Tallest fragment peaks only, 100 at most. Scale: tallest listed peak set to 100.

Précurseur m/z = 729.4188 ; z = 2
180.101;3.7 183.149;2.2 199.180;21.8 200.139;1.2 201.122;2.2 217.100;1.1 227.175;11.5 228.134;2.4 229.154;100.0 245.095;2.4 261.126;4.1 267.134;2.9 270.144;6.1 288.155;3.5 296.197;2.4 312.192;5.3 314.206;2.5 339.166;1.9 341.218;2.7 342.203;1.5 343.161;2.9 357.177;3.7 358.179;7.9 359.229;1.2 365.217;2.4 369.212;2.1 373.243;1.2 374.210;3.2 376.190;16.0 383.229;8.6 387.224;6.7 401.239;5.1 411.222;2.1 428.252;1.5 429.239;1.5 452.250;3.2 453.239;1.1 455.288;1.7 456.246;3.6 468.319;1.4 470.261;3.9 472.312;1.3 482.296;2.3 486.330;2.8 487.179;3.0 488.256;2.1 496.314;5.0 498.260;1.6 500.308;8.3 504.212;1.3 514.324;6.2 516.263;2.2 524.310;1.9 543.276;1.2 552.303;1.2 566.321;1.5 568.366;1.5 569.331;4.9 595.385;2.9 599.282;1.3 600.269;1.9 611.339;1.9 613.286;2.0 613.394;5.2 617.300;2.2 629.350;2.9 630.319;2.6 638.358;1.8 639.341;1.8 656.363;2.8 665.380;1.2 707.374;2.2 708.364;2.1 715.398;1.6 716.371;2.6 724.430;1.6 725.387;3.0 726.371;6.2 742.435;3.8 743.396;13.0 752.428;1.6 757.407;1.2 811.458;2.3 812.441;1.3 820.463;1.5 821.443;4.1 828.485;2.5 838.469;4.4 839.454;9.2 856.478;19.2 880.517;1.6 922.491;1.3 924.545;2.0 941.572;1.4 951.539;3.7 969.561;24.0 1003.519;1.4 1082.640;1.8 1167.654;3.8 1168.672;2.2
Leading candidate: IISSLVENIIM(+15.99)PL
Confidence: confident
Chemical formula: C66H116N14O20S
Precursor mass error: +1.3 ppm
Cleavages seen: 10 of 12
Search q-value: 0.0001
Protein match: Large-conductance mechanosensitive channel (mscL, P68803)
Taxon: Staphylococcus aureus
Peptide ends: one end was not made by the enzyme
Order taken from the database: P12-L13
Explained peaks: 229.154 (y_2); 969.561 (b_9); 199.180 (a_2); 856.478 (b_8); 376.190 (y_3); 227.175 (b_2); 839.454 (b_8-NH3); 383.229 (b_4-H2O); 358.179 (y_3-H2O); 387.224 (int SSLV); 514.324 (b_5); 270.144 (int ISS-H2O); 312.192 (y_3-CH4SO); 613.394 (b_6); 401.239 (b_4); 496.314 (b_5-H2O); 838.469 (b_8-H2O); 261.126 (int IM(+15.99)); 470.261 (int ENII); 742.435 (b_7); 357.177 (int ENI); 951.539 (b_9-H2O); 456.246 (int LVEN); 288.155 (int ISS); 374.210 (int IIM(+15.99)); 343.161 (int VEN); 595.385 (b_6-H2O); 486.330 (a_5); 341.218 (int NII); 828.485 (a_8); 314.206 (b_3); 296.197 (b_3-H2O); 228.134 (int NI); 245.095 (int M(+15.99)P); 201.122 (int IS); 488.256 (int NIIM(+15.99)); 339.166 (int ENI-H2O); 1082.640 (b_10); 724.430 (b_7-H2O); 880.517 (y_8-CH4SO); 342.203 (int LVE); 941.572 (a_9); 200.139 (int NI-CO); 373.243 (a_4); 217.100 (int M(+15.99)P-CO)

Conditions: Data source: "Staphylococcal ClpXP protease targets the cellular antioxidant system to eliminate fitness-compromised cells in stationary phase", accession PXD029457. The sample was taken from Staphylococcus aureus. The proteins underwent trypsin digestion. Acquired on Orbitrap Fusion Lumos.